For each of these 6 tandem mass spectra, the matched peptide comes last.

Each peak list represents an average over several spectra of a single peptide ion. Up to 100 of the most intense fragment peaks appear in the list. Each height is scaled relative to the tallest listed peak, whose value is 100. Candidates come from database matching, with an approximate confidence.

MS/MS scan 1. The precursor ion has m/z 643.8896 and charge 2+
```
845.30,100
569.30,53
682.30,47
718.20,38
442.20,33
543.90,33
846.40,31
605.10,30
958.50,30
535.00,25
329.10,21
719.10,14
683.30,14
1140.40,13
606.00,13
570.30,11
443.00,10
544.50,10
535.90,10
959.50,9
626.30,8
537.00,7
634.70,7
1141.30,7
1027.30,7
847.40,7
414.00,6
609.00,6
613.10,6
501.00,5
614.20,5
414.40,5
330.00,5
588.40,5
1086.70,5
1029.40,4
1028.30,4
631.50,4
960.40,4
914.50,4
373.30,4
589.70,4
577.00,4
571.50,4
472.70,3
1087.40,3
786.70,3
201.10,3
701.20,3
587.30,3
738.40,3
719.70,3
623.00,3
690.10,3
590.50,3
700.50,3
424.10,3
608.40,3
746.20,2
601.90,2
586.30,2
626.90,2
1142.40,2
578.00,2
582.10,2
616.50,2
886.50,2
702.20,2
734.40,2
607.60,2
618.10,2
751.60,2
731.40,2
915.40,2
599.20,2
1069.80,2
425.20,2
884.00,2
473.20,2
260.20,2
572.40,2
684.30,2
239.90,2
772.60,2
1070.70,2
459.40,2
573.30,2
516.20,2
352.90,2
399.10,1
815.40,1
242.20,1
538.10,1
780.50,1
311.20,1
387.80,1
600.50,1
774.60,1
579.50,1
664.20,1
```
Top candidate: AEQIYIPVLIK (confidence 99%)
Chemical formula: C62H103N13O16
Monoisotopic mass: 1285.7646 Da
Backbone bonds with an ion: 8 of 10
Protein's organism: Escherichia coli
Explained peaks: {"373.30": "y3", "569.30": "y5", "682.30": "y6", "845.30": "y7", "958.50": "y8", "543.90": "y9++", "201.10": "b2", "329.10": "b3", "442.20": "b4", "605.10": "b5", "718.20": "b6", "914.50": "b8", "1027.30": "b9", "1140.40": "b10", "424.10": "b4-H2O", "701.20": "b6-NH3", "414.00": "a4", "570.30": "y5 iso1", "606.00": "b5 iso1", "683.30": "y6 iso1", "719.10": "b6 iso1", "846.40": "y7 iso1", "915.40": "b8 iso1", "959.50": "y8 iso1", "1028.30": "b9 iso1", "1141.30": "b10 iso1"}

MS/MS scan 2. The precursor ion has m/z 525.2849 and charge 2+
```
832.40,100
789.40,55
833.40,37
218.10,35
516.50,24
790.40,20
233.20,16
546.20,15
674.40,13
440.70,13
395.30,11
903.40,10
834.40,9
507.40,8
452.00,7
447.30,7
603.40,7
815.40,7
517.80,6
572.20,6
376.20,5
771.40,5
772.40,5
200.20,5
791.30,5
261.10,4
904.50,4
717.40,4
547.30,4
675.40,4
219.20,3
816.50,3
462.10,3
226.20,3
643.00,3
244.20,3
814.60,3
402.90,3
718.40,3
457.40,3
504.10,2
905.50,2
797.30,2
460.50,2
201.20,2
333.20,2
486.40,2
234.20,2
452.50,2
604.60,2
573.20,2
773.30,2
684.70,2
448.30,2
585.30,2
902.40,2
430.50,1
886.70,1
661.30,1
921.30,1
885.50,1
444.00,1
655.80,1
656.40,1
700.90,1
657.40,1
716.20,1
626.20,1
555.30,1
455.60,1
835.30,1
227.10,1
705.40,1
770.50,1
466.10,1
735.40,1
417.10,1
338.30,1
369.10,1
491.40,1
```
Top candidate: FIDKVNDAK (confidence 99%)
Chemical formula: C47H76N12O15
Monoisotopic mass: 1048.5553 Da
Backbone bonds with an ion: 7 of 8
Protein's organism: Escherichia coli
Explained peaks: {"218.10": "y2", "333.20": "y3", "447.30": "y4", "546.20": "y5", "674.40": "y6", "789.40": "y7", "395.30": "y7++", "261.10": "b2", "376.20": "b3", "603.40": "b5", "717.40": "b6", "832.40": "b7", "903.40": "b8", "200.20": "y2-H2O", "771.40": "y7-H2O", "815.40": "b7-NH3", "233.20": "a2", "516.50": "precursor-H2O++", "448.30": "y4 iso1", "547.30": "y5 iso1", "604.60": "b5 iso1", "675.40": "y6 iso1", "790.40": "y7 iso1", "816.50": "b7-NH3 iso1", "833.40": "b7 iso1", "904.50": "b8 iso1"}

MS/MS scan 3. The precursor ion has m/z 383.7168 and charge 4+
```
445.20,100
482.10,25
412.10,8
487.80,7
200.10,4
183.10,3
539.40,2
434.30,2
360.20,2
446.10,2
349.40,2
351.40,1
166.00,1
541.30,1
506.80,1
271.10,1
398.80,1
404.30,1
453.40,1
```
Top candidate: AQVRPLAVGVHNDR (confidence 99%)
Chemical formula: C65H110N24O19
Monoisotopic mass: 1530.8379 Da
Backbone bonds with an ion: 4 of 13
Protein's organism: Escherichia coli
Explained peaks: {"434.30": "y8++", "539.40": "y10++", "412.10": "y11+++", "445.20": "y12+++", "200.10": "b2", "183.10": "b2-NH3"}

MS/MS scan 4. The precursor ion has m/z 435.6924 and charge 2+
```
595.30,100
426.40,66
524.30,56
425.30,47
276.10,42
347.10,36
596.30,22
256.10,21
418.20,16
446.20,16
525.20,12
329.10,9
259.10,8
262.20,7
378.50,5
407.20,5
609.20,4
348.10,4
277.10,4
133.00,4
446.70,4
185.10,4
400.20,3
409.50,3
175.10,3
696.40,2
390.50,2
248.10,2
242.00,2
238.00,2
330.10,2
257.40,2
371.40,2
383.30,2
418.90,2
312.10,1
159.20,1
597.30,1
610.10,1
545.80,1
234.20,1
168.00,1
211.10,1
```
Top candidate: DC(+57.02)AVYSR (confidence 99%)
Chemical formula: C35H55N11O13S
Monoisotopic mass: 869.3702 Da
Backbone bonds with an ion: 5 of 6
Protein's organism: Escherichia coli
Explained peaks: {"175.10": "y1", "262.20": "y2", "425.30": "y3", "524.30": "y4", "595.30": "y5", "276.10": "b2", "347.10": "b3", "446.20": "b4", "609.20": "b5", "696.40": "b6", "407.20": "y3-H2O", "259.10": "b2-NH3", "329.10": "b3-H2O", "248.10": "a2", "418.20": "a4", "426.40": "precursor-H2O++", "525.20": "y4 iso1", "596.30": "y5 iso1", "610.10": "b5 iso1"}

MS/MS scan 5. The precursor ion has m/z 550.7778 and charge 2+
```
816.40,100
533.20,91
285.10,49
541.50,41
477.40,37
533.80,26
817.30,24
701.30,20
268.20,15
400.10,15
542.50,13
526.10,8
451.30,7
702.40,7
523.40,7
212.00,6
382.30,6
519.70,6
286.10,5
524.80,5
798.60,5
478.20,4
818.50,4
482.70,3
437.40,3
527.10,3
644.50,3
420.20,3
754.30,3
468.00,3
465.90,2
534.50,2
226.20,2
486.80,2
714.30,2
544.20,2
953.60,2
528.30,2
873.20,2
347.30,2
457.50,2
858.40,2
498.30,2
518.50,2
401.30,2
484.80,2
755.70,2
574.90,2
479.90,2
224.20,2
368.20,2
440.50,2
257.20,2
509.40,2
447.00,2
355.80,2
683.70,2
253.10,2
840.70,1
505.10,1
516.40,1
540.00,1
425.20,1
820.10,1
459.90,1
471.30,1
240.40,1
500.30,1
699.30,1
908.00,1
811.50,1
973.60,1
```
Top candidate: FHDGSPITAR (confidence 99%)
Chemical formula: C48H73N15O15
Monoisotopic mass: 1099.5411 Da
Backbone bonds with an ion: 6 of 9
Protein's organism: Escherichia coli
Explained peaks: {"644.50": "y6", "701.30": "y7", "816.40": "y8", "953.60": "y9", "477.40": "y9++", "285.10": "b2", "400.10": "b3", "544.20": "b5", "754.30": "b7", "268.20": "b2-NH3", "382.30": "b3-H2O", "526.10": "b5-H2O", "541.50": "precursor-H2O++", "401.30": "b3 iso1", "527.10": "b5-H2O iso1", "702.40": "y7 iso1", "817.30": "y8 iso1"}

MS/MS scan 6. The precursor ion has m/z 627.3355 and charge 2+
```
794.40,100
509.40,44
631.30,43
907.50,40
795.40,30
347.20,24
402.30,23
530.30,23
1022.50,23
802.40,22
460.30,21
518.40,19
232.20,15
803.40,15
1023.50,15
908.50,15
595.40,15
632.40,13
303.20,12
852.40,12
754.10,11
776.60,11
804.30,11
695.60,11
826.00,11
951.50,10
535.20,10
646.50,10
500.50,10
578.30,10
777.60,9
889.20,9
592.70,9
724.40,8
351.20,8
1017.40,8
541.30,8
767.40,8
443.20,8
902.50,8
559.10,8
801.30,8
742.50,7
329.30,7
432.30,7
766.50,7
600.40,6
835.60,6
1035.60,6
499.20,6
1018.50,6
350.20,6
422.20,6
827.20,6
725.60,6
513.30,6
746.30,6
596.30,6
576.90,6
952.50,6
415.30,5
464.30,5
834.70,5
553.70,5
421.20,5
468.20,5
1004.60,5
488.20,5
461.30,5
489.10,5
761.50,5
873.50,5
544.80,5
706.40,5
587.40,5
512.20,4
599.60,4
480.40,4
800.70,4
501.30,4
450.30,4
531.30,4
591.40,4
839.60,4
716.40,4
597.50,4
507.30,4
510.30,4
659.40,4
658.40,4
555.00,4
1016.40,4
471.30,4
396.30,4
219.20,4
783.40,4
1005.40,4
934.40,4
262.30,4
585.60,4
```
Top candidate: FAQLYTQVAGR (confidence 99%)
Chemical formula: C57H88N16O16
Monoisotopic mass: 1252.6564 Da
Backbone bonds with an ion: 8 of 10
Protein's organism: Escherichia coli
Explained peaks: {"232.20": "y2", "303.20": "y3", "402.30": "y4", "530.30": "y5", "631.30": "y6", "794.40": "y7", "907.50": "y8", "1035.60": "y9", "518.40": "y9++", "219.20": "b2", "347.20": "b3", "460.30": "b4", "724.40": "b6", "852.40": "b7", "951.50": "b8", "1022.50": "b9", "513.30": "y5-NH3", "509.40": "y9-H2O++", "443.20": "b4-NH3", "706.40": "b6-H2O", "1004.60": "b9-H2O", "432.30": "a4", "461.30": "b4 iso1", "531.30": "y5 iso1", "632.40": "y6 iso1", "795.40": "y7 iso1", "908.50": "y8 iso1", "952.50": "b8 iso1", "1005.40": "b9-H2O iso1", "1023.50": "b9 iso1"}

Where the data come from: The sample was prepared from Escherichia coli. The fragments were produced by CID. Expect fragment mass errors of up to 0.5 m/z.